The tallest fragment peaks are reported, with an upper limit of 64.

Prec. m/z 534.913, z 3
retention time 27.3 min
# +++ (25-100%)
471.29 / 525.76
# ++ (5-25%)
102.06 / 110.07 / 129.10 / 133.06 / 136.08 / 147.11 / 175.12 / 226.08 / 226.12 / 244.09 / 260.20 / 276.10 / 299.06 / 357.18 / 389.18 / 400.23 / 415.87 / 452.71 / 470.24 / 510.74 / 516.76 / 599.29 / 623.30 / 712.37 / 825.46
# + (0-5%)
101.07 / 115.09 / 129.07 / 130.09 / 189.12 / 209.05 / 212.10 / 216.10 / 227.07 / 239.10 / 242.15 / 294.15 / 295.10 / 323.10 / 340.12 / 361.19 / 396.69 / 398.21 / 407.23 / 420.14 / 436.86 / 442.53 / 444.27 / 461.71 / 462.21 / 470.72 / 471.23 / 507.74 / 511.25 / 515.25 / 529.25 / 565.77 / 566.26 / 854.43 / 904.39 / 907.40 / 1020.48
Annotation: 101.07 immonium Q; 102.06 a1; 110.07 immonium H; 189.12 y2; 216.10 a2; 226.08 b2-H2O; 227.07 b2-NH3; 244.09 b2; 340.12 b3-H2O; 357.18 QLD internal; 396.69 y8++; 415.87 y12+++; 510.74 y10++; 511.25 PQLDG internal; 565.77 y11-H2O++; 566.26 y11-NH3++; 623.30 y12++; 907.40 y9; 1020.48 y10
Match: ENNPQLDGSHNAHAV
ID confidence: 99%
Alternatives: none found
Mods: none
Formula: C65H99N23O25
Theoretical neutral mass: 1601.7182 Da
Matched intensity: 23%
Cleavages seen: 6 of 14
Protein: Uncharacterized protein (AXG93_3822s1180, A0A176WMF6)
Order taken from the database: E1-N2, P4-Q5, G8-H13, A14-V15

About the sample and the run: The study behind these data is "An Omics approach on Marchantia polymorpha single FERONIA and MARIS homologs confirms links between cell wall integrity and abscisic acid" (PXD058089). Species sampled: Marchantia polymorpha. Recorded for this sample: run type: fraction series; material: thallus with rhizoids; pooled conditions: Tak-1, Tak-2, Mpfer-1, Mpmri-1; extract: strong cation exchange fractionation; fraction: SCX fraction 6. Peptides were generated by digestion with trypsin. Acquisition details: instrument Q Exactive Plus, fragmentation HCD.